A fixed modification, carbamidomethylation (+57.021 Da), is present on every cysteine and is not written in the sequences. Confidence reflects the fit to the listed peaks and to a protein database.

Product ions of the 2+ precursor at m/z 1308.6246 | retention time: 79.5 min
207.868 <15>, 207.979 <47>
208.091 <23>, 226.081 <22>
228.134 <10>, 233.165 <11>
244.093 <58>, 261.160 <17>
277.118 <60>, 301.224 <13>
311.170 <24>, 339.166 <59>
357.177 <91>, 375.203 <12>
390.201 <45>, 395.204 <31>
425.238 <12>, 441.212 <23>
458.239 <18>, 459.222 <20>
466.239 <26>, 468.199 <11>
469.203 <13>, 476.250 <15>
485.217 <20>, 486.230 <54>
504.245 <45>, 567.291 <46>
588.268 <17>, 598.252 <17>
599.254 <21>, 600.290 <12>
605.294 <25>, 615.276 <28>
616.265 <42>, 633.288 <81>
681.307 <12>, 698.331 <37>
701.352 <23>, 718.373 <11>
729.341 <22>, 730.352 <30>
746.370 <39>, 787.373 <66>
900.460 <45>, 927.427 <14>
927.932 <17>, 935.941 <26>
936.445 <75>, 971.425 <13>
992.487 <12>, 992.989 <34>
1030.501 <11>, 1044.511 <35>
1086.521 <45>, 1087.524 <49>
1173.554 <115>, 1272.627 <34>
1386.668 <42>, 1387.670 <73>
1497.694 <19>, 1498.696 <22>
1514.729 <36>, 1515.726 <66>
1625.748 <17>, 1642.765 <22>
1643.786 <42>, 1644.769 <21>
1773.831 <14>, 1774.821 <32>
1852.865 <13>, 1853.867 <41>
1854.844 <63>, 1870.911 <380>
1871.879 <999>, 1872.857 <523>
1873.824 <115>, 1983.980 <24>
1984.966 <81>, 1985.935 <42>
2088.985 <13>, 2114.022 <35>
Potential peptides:
1) ENLFEIPMQQNVSGELGYTAGYR, high
Formula: C115H174N30O38S
Share of listed intensity explained: 33%
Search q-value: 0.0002
Protein: Putative RagB/SusD domain protein (PBR_0605, D8DZJ9)
Residues: 307-329
Species: Segatella baroniae
Assigned peaks: b2-H2O at 226.081; b2 at 244.093; b3-H2O at 339.166; b3 at 357.177; int(NLF) at 375.203; int(LFE) at 390.201; y3 at 395.204; y4 at 466.239; a4 at 476.250; int(PMQQ) at 485.217; b4-H2O at 486.230; b4 at 504.245; y5 at 567.291; a5 at 605.294; b5-H2O at 615.276; b5-NH3 at 616.265; b5 at 633.288; int(PMQQNV) at 698.331; a6 at 718.373; b6-NH3 at 729.341; y6 at 730.352; b6 at 746.370; y7 at 787.373; y8 at 900.460; y17-NH3^2 at 927.427; y17-NH3^2 iso1 at 927.932; y17^2 at 935.941; y18^2 at 992.487; y10 at 1086.521; y10 iso1 at 1087.524; y11 at 1173.554; y12 at 1272.627; y13 at 1386.668; y14-NH3 at 1497.694; y14-NH3 iso1 at 1498.696; y14 at 1514.729; y15-NH3 at 1625.748; y15 at 1642.765; y16 at 1773.831; y17-H2O at 1852.865; y17-NH3 at 1853.867; y18 at 1983.980

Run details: Sample organism: Segatella baroniae B14. Proteolytic enzyme: trypsin. MS/MS on Q Exactive HF, fragmentation by HCD.